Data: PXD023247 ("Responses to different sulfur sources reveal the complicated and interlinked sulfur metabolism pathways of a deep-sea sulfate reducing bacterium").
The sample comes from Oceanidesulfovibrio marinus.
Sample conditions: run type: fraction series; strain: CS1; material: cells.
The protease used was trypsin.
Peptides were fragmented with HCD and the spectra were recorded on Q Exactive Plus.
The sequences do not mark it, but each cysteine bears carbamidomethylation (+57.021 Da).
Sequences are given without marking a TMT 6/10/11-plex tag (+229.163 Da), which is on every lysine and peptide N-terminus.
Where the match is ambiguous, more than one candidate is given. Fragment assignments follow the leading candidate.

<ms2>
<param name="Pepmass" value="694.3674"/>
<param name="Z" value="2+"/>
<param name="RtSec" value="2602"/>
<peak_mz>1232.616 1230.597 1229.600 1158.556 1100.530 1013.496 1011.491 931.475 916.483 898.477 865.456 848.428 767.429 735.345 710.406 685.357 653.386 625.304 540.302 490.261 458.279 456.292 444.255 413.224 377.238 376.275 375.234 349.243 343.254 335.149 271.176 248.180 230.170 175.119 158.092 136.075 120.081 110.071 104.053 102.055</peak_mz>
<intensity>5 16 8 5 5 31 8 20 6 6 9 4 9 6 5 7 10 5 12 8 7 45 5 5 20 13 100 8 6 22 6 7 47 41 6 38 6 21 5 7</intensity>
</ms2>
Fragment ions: y1 +R at 175.119, y3 +SI at 375.234, y4 +N[Deamidated] at 490.261, y7 +GGM at 735.345, y8 +L at 848.428, y9 +Y at 1011.491, b1 +F at 377.238, b2 +Y at 540.302, b3 +L at 653.386, b4 +G at 710.406, b5 +G at 767.429, b6 +M at 898.477, b7 +N[Deamidated] at 1013.496, b8 +S at 1100.530, y1-NH3 at 158.092, y2-NH3 at 271.176, a1 at 349.243, p-H2O^2+ at 685.357, M immonium at 104.053, F immonium at 120.081, Y immonium at 136.075, tag ion at 230.170
Top candidate: FYLGGMN[Deamidated]SIR [almost certain, 99%]
Mods: deamidation on N7
Monoisotopic mass: 1386.7169 Da
Mass error: +2.4 ppm
Explained intensity: 65%
Cleavages seen: 9 of 9
Neutral mass: 1386.720 Da
Order not fixed by the main ion series: none